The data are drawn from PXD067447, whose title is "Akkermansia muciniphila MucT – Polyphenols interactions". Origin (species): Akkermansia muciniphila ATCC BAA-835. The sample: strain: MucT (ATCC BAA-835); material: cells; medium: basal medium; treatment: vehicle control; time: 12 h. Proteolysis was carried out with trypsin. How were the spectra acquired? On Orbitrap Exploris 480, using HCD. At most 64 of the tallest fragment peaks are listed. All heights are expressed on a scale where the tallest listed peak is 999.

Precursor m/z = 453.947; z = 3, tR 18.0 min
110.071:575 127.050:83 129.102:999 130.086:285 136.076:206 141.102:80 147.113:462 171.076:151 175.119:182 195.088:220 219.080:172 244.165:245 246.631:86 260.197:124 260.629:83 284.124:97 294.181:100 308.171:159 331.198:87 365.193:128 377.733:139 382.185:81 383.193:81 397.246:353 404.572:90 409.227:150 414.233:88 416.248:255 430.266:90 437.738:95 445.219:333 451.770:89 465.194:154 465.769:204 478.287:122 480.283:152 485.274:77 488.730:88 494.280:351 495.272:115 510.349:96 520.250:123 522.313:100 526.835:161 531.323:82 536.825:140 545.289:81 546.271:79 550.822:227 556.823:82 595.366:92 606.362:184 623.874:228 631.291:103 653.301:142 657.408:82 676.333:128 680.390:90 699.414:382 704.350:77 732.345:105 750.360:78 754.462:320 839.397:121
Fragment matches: y1 at 147.113, y2 at 260.197, y5 at 657.408, y6 at 754.462, y6++ at 377.733, y9++ at 526.835, y10++ at 595.366, y10+++ at 397.246, y11++ at 623.874, b3 at 308.171, b4 at 365.193, b9++ at 494.280, b10++ at 550.822, y1-H2O at 129.102, y1-NH3 at 130.086, b9-H2O++ at 485.274, int PFH at 382.185, int PFHI at 495.272, Imm-H at 110.071
Top candidate: IGHGLKPFHIIK, probability 0.99
Mods: none
Formula: C66H106N18O13
Calculated mass: 1358.8187 Da
Bond coverage: 9 of 11
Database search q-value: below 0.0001
Source protein: Sugar transferase (Amuc_2080, B2UPB8)
Position in protein: 67-78
Neutral mass: 1358.819 Da
Residues whose order the peaks leave open: L5-K6, F8-H9